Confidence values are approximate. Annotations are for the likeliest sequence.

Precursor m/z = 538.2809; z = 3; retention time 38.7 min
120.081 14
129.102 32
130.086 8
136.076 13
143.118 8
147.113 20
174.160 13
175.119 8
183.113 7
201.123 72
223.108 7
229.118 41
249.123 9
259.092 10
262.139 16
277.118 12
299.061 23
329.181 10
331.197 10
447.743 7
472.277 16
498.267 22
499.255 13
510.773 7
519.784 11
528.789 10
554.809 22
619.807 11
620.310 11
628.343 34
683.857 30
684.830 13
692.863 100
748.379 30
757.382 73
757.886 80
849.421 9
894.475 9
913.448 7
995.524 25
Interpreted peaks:
  692.86 y11 2+
  757.89 y12 2+ M+1
  757.38 y12 2+
  201.12 a2
  229.12 b2
  628.34 y10 2+
  129.10 y1-H2O
  748.38 y12-H2O 2+
  683.86 y11-H2O 2+
  995.52 y8
  554.81 y9 2+
  498.27 y8 2+
  147.11 y1
  262.14 y2
  472.28 y4
  120.08 F immonium
  277.12 internal EF
  620.31 b10 2+ M+1
  619.81 b10 2+
  259.09 internal EE
  249.12 internal EF-CO
  894.48 y7
  130.09 y1-NH3
  447.74 y7 2+
Likeliest peptide: VEEFITHREPLDK (confident, 99%)
Mods: none
Molecular formula: C72H113N19O23
Mass error: -3.0 ppm
Bond coverage: 10 of 12
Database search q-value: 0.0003
From protein: S-(hydroxymethyl)glutathione dehydrogenase (FDH3, A0A1D8PU61)
Neutral mass: 1611.821 Da
Residues the ladder does not order: H7-E9

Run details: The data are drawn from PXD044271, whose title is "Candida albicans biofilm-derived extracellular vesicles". The sample was sourced from Candida albicans. Experimental condition: strain: SC5314; material: biofilm-derived extracellular vesicles; medium: RPMI 1640 with HEPES; time: 48 h biofilm growth. Digestion was done with trypsin. The peptides were measured on Q Exactive HF.